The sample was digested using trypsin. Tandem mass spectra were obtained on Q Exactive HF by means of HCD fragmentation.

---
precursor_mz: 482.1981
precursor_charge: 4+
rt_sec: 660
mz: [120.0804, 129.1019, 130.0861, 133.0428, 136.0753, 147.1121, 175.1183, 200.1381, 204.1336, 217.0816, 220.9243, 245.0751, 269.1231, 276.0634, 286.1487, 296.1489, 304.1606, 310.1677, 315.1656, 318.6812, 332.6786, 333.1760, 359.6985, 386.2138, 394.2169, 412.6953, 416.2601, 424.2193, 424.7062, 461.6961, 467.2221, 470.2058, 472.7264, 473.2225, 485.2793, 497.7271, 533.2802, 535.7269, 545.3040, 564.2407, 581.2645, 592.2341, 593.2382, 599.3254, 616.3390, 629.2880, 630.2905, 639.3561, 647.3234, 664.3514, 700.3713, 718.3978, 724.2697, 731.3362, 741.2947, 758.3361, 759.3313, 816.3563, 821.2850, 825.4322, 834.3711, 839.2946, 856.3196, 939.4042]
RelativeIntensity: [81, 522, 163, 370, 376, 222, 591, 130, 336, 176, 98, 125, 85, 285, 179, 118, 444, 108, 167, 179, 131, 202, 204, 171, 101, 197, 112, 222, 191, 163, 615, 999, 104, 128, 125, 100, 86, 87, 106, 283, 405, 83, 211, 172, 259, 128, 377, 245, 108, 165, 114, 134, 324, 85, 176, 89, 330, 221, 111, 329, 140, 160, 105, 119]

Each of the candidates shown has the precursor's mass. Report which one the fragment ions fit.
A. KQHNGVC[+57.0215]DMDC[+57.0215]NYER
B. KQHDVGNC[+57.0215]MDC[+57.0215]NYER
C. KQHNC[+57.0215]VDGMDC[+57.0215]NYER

Answer: A
Matched b and y ions: 14 for A, 12 for B and 11 for C.

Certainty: 99%
Fragment matches:
- b8^2, 470.2058
- y3, 467.2221
- y1, 175.1183
- y2, 304.1606
- y4, 581.2645
- imm. Y, 136.0753
- imm. C(cam), 133.0428
- y5-NH3, 724.2697
- int. C[+57.0215]D, 276.0634
- y4-NH3, 564.2407
- b10^2, 593.2382
- b7^2, 412.6953
- y2-H2O, 286.1487
- y5, 741.2947
- b6, 664.3514
- b8-NH3^2, 461.6961
- y6-NH3, 839.2946
- b6^2, 332.6786
- b8, 939.4042
- b6-NH3, 647.3234
- y6, 856.3196
- b3, 394.2169
- b9^2, 535.7269
- b2-H2O^2, 120.0804